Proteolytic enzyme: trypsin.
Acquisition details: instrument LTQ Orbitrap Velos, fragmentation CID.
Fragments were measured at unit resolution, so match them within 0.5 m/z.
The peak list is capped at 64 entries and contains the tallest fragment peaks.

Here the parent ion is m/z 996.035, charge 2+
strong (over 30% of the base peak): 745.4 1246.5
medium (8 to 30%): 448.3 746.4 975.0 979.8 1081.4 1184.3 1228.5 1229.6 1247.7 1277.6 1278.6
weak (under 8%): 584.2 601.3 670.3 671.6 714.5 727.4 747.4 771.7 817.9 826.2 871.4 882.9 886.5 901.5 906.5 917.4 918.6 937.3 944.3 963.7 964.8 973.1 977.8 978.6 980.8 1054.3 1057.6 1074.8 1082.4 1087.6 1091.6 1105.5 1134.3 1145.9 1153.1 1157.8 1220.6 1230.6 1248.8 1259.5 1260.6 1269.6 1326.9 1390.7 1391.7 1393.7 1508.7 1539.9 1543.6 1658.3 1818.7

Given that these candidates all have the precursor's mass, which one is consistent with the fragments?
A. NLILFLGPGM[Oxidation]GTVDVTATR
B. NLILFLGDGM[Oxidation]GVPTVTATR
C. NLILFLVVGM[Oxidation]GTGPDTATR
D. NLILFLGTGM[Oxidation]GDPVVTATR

Option B: NLILFLGDGM[Oxidation]GVPTVTATR. Matched b and y ion counts: 11 for A, 15 for B, 9 for C and 11 for D.

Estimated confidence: 99%
Annotated peaks: [(448.3, "y4"), (584.2, "b5-17"), (601.3, "b5"), (714.5, "b6"), (727.4, "y7-18"), (745.4, "y7"), (746.4, "y7+i"), (886.5, "b8"), (901.5, "y9"), (1087.6, "y11-18"), (1105.5, "y11"), (1220.6, "y12"), (1228.5, "b12-18"), (1229.6, "b12-17"), (1230.6, "b12-17+i"), (1246.5, "b12"), (1259.5, "y13-18"), (1277.6, "y13"), (1390.7, "y14")]